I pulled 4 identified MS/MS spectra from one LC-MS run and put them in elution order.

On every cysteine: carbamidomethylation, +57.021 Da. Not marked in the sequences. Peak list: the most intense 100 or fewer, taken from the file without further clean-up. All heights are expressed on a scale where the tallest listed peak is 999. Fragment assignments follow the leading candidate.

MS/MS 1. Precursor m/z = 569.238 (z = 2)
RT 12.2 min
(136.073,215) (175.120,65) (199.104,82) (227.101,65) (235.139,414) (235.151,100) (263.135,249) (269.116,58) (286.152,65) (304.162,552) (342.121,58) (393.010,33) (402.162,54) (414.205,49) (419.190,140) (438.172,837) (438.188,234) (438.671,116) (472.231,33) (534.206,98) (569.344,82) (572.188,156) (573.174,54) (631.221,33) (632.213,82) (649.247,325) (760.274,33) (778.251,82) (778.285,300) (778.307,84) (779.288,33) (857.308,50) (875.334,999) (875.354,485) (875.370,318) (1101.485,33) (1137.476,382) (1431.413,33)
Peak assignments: y1 (175.120); y2 (304.162); y3 (419.190); y4 (534.206); y5 (649.247); y6 (778.285); y7 (875.334); y7++ (438.172); b2 (263.135); y2-H2O (286.152); y3-NH3 (402.162); y5-H2O (631.221); y5-NH3 (632.213); y6-H2O (760.274); a2 (235.139); parent (1137.476); int PE (227.101); y7++ isotope (438.671); y6 isotope (779.288)
Best match: YVPEDDDER (prob. 99%)
Modifications: none
Formula: C47H68N12O21
Explained intensity: 68%

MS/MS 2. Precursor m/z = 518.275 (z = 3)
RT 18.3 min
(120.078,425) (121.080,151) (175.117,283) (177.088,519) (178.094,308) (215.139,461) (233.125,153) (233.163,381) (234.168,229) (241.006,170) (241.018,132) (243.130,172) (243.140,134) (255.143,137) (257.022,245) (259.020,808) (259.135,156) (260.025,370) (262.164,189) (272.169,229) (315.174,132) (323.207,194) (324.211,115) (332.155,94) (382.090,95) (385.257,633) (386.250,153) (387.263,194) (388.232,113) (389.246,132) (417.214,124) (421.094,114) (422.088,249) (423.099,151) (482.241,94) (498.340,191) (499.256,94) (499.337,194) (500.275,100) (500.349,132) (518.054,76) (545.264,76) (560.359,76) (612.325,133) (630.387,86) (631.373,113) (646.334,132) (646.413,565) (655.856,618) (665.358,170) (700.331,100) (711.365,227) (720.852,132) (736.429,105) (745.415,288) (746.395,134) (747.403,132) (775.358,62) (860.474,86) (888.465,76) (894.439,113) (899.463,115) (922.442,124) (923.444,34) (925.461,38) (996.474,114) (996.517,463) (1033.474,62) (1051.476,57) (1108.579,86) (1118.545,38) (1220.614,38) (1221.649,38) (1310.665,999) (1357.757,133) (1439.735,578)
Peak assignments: y1 (175.117); y3 (389.246); y5 (665.358); y7 (899.463); y8 (996.517); y10++ (612.325); y11 (1310.665); y11++ (655.856); y12 (1439.735); b2 (243.130); b8 (888.465); y2-NH3 (259.135); y4-H2O (500.275); y12-H2O++ (711.365); a2 (215.139); int SAR (315.174); Imm-F (120.078)
Best match: LESARPYAFEITR (prob. 99%)
Modifications: none
Formula: C70H109N19O21
Explained intensity: 34%

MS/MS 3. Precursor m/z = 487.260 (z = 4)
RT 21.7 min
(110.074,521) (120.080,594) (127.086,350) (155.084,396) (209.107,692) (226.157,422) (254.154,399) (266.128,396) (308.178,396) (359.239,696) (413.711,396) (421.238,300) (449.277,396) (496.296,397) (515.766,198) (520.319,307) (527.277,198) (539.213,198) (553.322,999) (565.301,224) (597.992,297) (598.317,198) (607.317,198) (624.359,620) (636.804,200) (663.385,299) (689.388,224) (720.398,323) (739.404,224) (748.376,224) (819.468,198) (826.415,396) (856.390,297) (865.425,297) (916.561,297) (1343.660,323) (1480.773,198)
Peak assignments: y3 (359.239); y4 (496.296); y5 (553.322); y6 (624.359); y8 (826.415); y8++ (413.711); y10++ (515.766); y13 (1343.660); y15+++ (527.277); y17+++ (597.992); b2 (155.084); b3 (254.154); a2 (127.086); a3 (226.157); Imm-H (110.074); Imm-F (120.080)
Best match: GPVLVHALEGFSDAGHAIR (prob. 99%)
Modifications: none
Formula: C87H136N26O25
Explained intensity: 54%

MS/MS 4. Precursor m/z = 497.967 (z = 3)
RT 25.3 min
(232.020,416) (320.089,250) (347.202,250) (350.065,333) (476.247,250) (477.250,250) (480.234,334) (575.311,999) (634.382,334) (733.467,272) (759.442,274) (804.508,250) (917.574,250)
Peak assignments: y3 (347.202); y4 (476.247); y5 (575.311); y7 (759.442); b6 (634.382); b7 (733.467); b8 (804.508); b9 (917.574)
Best match: LPNVPIVALVETAR (prob. 90%)
Modifications: none
Formula: C68H118N18O19
Explained intensity: 65%

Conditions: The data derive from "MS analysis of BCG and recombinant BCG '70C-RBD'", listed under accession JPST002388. The study checks expression of a recombinant fusion protein (MPB70 C-terminal region with the SARS-CoV-2 spike receptor-binding domain) in Mycobacterium bovis BCG. Culture filtrate and cell lysate of parental BCG and recombinant BCG 70C-RBD were separated by SDS-PAGE, and bands near 40 and 60 kDa were analysed by LC-MS/MS. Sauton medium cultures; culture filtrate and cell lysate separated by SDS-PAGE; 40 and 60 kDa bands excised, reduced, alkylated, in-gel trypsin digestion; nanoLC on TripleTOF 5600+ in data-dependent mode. The proteins were cleaved with trypsin. Measurements were performed with TripleTOF 5600 as the instrument.